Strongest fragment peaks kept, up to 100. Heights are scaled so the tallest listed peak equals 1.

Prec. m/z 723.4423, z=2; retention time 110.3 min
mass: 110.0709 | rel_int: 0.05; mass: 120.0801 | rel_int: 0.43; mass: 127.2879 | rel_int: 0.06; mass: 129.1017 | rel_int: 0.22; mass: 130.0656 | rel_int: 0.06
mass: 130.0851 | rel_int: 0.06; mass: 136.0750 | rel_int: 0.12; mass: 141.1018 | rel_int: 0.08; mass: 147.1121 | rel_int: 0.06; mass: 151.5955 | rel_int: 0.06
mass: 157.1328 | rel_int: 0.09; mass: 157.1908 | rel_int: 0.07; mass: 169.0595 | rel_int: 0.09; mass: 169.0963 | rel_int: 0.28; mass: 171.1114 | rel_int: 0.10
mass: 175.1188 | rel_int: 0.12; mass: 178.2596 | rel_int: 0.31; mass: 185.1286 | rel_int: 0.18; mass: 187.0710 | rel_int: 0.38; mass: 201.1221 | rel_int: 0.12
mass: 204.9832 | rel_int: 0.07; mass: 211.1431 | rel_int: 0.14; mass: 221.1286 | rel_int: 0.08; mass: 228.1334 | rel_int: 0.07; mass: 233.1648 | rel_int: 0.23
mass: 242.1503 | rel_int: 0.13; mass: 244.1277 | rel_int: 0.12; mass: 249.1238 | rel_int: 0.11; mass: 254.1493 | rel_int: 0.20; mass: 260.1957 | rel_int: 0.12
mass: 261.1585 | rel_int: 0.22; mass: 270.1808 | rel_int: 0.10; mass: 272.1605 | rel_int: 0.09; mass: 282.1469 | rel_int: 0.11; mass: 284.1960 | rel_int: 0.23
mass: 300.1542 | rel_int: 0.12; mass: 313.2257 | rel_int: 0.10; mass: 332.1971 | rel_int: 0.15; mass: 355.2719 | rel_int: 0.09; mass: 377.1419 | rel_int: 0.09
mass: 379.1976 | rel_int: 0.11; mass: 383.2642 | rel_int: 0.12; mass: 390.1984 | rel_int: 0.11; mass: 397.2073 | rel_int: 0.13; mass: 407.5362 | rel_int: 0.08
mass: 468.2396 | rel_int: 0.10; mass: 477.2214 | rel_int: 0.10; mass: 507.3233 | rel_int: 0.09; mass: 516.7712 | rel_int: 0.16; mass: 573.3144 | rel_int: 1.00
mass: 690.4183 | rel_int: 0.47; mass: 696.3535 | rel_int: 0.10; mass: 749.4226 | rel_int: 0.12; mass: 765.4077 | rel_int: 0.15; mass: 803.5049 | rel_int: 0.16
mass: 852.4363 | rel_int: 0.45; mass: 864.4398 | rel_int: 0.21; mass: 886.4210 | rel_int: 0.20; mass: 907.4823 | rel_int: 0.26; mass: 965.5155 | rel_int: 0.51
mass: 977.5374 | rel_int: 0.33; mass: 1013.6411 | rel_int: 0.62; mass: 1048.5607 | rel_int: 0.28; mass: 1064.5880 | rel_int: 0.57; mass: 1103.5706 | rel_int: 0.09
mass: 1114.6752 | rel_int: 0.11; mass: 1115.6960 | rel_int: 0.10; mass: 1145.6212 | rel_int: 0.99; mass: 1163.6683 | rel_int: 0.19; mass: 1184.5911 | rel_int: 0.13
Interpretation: ALFTPLIPVSFLK
Posterior probability: 99%
Runners-up: none close
Mods: none
Mass error: +0.5 ppm
Backbone bonds with an ion: 7 of 12
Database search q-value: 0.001
Measured neutral mass: 1444.870 Da
Stretches of unproven order: A1-L2, P5-L6, P8-F11
Ion assignments:
1013.6411  y9
690.4183  y6
120.0801  imm(F)
129.1017  y1-H2O
185.1286  b2
803.5049  y7
332.1971  b3
260.1957  y2
1114.6752  y10
157.1328  a2
507.3233  y9 2+
147.1121  y1
130.0851  y1-NH3

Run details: Conditions of this sample: organism: Saccharomyces cerevisiae. Protein digestion was performed with trypsin. Ions fragmented via HCD.